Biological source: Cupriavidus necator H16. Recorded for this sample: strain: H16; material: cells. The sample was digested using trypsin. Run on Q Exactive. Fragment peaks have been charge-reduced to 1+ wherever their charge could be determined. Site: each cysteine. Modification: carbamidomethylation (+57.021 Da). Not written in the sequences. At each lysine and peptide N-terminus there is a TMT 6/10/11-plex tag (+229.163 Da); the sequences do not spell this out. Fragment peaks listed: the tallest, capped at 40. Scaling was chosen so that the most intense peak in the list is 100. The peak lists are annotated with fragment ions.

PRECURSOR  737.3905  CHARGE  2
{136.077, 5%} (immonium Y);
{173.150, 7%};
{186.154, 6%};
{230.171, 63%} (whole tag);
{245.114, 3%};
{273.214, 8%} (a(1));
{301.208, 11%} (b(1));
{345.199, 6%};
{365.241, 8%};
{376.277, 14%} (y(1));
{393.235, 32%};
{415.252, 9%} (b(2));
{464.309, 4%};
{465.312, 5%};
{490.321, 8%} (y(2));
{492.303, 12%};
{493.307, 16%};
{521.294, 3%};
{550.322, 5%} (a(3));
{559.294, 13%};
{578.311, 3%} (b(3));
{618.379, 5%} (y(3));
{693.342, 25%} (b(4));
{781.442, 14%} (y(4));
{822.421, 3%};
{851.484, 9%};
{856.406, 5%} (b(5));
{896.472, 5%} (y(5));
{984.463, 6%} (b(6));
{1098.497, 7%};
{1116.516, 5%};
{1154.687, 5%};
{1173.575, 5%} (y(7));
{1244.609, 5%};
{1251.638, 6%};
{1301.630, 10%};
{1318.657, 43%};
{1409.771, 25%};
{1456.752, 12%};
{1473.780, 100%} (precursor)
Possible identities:
1. ANYDYQNK (confidence 0.99)
PTMs: only the fixed ones
Molecular formula: C60[13C]8H102N14[15N]2O20
Precursor mass error: -0.1 ppm
Matched intensity: 54%
Bonds covered: 7 of 7
Taxon: Cupriavidus necator
Observed mass: 1472.766 Da
Cleavage: one end was not made by the enzyme
Order not shown by the fragments: none